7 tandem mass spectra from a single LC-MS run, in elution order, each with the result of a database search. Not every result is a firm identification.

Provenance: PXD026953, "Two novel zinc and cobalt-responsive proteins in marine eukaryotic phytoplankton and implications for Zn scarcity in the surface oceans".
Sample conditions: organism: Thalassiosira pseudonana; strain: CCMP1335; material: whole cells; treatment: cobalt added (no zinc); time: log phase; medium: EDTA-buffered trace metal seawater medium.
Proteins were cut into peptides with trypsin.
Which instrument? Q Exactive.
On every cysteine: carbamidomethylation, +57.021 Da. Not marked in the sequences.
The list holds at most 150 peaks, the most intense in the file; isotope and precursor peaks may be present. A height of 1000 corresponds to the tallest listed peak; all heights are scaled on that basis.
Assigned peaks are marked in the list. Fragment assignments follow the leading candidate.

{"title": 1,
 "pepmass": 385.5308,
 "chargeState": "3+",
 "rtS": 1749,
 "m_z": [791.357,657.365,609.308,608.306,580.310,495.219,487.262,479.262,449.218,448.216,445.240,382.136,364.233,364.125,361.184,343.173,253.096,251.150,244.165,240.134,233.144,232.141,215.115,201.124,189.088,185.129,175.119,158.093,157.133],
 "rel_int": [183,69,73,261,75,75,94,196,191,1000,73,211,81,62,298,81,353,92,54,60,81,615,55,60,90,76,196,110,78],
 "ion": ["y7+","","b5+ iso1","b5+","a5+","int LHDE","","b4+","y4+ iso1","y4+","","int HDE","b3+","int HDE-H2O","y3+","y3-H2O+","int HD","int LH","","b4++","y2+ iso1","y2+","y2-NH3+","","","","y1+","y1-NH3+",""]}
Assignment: LLHDEVSEGR
Assignment confidence: 0.99
Modifications: none | Theoretical neutral mass: 1153.5728 Da | Backbone bonds with an ion: 7 of 9 | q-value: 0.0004 | Observed mass: 1153.571 Da | Order taken from the database: L1-H3

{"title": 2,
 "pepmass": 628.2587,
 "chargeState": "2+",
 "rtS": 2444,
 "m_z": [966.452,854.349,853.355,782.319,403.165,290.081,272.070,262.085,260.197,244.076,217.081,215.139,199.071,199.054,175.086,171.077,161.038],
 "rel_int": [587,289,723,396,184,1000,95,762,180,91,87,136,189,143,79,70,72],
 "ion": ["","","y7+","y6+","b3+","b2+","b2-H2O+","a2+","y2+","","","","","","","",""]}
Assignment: CEIASCCDLK
Assignment confidence: 0.90
Modifications: only the fixed ones | Theoretical neutral mass: 1254.5043 Da | Backbone bonds with an ion: 4 of 9 | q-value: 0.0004 | Observed mass: 1254.503 Da | Order taken from the database: C1-E2, S5-D8, L9-K10

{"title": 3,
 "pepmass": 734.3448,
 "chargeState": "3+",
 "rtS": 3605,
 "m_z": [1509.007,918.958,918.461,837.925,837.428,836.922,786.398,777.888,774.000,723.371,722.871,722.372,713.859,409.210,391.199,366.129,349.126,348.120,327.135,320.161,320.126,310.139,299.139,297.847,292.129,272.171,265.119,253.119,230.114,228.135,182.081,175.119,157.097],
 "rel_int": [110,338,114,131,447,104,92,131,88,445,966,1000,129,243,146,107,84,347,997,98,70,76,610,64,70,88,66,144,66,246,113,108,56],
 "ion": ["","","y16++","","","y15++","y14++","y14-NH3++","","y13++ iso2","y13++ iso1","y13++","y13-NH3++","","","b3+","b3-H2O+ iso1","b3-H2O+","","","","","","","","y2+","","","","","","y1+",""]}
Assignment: DSYYTQPGSPYNEASIRPR
Assignment confidence: 0.90
Modifications: none | Theoretical neutral mass: 2200.0185 Da | Backbone bonds with an ion: 6 of 18 | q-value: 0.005 | Observed mass: 2200.013 Da | Order taken from the database: D1-Y3, P7-R17

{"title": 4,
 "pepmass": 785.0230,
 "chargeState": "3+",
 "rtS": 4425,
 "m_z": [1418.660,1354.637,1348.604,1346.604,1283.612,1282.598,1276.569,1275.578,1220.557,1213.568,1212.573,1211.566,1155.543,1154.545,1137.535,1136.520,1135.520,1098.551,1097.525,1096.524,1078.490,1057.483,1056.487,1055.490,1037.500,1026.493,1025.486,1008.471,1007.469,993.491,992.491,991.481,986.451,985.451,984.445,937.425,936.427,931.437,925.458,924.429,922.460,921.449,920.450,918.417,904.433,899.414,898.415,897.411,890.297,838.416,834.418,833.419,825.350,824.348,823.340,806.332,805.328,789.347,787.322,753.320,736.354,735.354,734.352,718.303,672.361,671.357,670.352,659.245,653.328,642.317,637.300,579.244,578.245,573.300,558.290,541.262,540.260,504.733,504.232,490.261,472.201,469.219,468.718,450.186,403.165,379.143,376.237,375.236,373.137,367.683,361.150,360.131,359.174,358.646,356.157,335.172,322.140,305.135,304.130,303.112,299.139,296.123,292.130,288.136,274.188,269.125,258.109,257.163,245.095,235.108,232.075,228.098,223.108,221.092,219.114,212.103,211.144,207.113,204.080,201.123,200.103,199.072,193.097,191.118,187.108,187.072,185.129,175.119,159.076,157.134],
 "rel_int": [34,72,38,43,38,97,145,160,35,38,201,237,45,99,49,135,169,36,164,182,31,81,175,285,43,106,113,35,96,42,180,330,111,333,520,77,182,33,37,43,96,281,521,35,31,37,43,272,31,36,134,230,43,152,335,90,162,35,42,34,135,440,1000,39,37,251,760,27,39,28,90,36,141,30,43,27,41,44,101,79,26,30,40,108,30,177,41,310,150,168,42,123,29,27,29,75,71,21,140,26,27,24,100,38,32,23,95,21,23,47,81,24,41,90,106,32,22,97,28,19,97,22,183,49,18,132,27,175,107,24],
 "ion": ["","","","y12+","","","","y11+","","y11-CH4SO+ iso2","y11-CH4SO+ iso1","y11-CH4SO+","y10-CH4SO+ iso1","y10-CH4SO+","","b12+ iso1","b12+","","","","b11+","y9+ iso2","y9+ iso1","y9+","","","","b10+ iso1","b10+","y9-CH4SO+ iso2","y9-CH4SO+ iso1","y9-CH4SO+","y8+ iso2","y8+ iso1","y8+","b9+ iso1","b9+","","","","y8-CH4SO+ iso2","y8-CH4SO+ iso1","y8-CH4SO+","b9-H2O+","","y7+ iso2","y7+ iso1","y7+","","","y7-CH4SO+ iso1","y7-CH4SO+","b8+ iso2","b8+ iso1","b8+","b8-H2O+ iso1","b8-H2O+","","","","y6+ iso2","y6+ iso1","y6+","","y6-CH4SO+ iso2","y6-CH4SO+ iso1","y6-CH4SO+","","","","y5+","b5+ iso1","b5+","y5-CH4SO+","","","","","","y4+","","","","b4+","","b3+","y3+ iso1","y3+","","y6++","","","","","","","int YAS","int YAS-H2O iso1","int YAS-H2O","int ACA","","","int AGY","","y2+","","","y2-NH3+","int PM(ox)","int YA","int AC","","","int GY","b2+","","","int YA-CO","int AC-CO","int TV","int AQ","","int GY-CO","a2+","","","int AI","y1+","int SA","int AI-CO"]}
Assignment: FACAQSSAIAAGYASYPM(ox)DTVR
Assignment confidence: 0.99
Modifications: oxidation on M18 | Theoretical neutral mass: 2352.0515 Da | Backbone bonds with an ion: 18 of 21 | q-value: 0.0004 | Observed mass: 2352.047 Da | Order taken from the database: F1-A2, S6-A8

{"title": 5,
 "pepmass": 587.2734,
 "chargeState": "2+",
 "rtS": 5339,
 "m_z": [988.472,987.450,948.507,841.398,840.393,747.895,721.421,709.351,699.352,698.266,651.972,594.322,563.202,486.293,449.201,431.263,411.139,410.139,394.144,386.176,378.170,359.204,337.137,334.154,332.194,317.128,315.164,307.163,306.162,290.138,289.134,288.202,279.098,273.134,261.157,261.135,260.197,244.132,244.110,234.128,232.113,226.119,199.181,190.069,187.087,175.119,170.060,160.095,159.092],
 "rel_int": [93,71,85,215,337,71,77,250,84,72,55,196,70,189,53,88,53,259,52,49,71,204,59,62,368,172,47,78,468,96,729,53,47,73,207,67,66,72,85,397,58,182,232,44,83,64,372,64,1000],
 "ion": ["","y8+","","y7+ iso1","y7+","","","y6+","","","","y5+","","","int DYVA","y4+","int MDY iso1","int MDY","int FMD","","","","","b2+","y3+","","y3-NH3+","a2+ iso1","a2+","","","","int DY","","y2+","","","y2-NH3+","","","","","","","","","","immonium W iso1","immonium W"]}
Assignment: WFMDYVANK
Assignment confidence: 0.99
Modifications: none | Theoretical neutral mass: 1172.5325 Da | Backbone bonds with an ion: 7 of 8 | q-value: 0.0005 | Observed mass: 1172.532 Da | Order taken from the database: N8-K9

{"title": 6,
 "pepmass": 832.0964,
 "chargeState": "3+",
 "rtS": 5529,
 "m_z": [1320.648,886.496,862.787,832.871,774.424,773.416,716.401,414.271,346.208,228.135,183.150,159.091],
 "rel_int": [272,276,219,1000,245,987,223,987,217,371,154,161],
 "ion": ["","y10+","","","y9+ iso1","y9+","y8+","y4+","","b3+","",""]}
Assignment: IGGSGIQSYLSSVGGSSAIGGSSAPAVK
Assignment confidence: 0.60
Observed mass: 2493.267 Da

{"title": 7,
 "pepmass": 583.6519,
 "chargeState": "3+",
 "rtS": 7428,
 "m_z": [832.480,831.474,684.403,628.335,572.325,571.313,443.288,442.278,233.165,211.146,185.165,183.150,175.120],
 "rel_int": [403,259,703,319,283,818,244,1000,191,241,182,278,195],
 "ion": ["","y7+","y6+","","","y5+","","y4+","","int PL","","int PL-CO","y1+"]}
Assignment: AM(ox)SVGVFPLFLEAPVR
Assignment confidence: 0.90
Modifications: oxidation on M2 | Theoretical neutral mass: 1747.9331 Da | Backbone bonds with an ion: 5 of 15 | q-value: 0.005 | Observed mass: 1747.934 Da | Order taken from the database: A1-L9, A13-V15